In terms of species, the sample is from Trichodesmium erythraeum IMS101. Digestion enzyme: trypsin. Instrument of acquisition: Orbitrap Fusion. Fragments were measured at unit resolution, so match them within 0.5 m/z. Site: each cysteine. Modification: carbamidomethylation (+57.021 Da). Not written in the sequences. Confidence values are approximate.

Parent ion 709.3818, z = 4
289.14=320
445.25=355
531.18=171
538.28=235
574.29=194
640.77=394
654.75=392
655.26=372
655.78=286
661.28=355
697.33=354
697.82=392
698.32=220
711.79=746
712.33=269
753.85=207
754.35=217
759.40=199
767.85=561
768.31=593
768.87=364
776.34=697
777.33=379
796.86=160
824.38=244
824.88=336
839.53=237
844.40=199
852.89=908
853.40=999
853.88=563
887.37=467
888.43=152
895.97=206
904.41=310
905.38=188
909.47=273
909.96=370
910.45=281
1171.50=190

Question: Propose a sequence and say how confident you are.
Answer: KLDHNYIGTEHLLLGLLQDSEGVAAK
Estimated probability: 99%

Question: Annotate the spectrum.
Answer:
y3	289.14
y5	445.25
y6	574.29
b11++	654.75
y7	661.28
b12++	711.79
b6-NH3	754.35
b13++	768.31
y8	776.34
y8 iso1	777.33
b14++	824.88
b15-NH3++ or b15-H2O++	844.40
b15++	853.40
y9	904.41
y9 iso1	905.38
b16++	909.96
b10	1171.50

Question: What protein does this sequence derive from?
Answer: ATPase AAA-2 (Tery_3380, Q10Z43), residues 97 to 122.